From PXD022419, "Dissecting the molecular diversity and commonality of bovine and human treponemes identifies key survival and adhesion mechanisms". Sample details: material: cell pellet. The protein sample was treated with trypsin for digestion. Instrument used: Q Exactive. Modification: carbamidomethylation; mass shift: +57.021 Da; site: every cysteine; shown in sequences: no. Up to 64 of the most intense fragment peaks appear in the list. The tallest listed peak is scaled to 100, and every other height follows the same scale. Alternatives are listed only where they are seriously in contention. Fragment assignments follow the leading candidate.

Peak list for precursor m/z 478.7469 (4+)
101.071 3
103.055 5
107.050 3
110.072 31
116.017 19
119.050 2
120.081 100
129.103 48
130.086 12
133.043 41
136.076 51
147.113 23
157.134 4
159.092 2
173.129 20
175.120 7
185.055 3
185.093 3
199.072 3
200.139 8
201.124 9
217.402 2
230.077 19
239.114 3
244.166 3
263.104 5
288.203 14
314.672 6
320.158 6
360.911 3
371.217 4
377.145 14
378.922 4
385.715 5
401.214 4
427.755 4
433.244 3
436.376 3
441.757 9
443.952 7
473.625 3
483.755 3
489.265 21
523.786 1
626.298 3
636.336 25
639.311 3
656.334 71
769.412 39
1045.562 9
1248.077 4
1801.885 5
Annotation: 110.07 immonium H, 120.08 immonium F, 129.10 y1-H2O, 130.09 y1-NH3, 133.04 immonium C(cam), 136.08 immonium Y, 147.11 y1, 159.09 b3++, 230.08 DN internal, 239.11 TH internal, 263.10 FD internal, 320.16 b6-NH3++, 377.15 FDN internal, 433.24 b8-NH3++, 441.76 b8++, 489.27 y4, 636.34 y5, 639.31 b6-NH3, 656.33 b6, 769.41 b7, 1045.56 b9
Sequence: KSTTTHILYACFDNIK, 0.99
Modified residues: only the fixed ones | Elemental formula: C85H134N22O26S | Calculated mass: 1910.9560 Da | Error: +1.3 ppm | Share of listed intensity explained: 76% | Bond coverage: 8 of 15 | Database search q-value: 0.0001 | From protein: Small ribosomal subunit protein uS7 (rpsG, A0A0B7GTV5)